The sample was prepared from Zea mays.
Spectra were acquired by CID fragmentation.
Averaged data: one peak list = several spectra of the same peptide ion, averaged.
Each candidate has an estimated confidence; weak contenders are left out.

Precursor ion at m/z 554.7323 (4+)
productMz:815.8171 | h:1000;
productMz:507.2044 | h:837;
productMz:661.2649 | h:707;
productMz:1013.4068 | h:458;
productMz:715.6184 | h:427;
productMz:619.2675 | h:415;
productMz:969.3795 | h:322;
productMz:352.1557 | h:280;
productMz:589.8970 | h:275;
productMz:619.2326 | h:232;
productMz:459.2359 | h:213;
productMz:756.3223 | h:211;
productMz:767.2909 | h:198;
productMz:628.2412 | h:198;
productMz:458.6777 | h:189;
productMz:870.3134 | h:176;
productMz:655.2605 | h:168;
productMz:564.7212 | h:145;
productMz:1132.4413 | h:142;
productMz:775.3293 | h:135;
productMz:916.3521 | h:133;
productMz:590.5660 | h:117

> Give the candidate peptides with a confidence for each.
AYVDHPFEEDPC[Carbamidomethyl]HC[Carbamidomethyl]HFR
How sure: 0.99

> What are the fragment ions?
  352.1557 internal VDH
  458.6777 y6^2
  459.2359 y3
  507.2044 y7^2
  564.7212 y8^2
  589.8970 y13^3
  619.2675 y4
  628.2412 y14^3
  661.2649 y15^3
  715.6184 y16^3
  756.3223 y5
  767.2909 y11^2
  815.8171 y12^2
  870.3134 b14-H2O^2
  916.3521 y6
  1013.4068 y7

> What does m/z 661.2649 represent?
The peak at m/z 661.2649 is y15^3: the last 15 residues (VDHPFEEDPCHCHFR), charge 3+.

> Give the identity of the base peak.
m/z 815.8171, ion y12^2, the last 12 residues (PFEEDPCHCHFR), charge 2+.

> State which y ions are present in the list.
y3, y4, y5, y6, y7, y8, y11, y12, y13, y14, y15 and y16.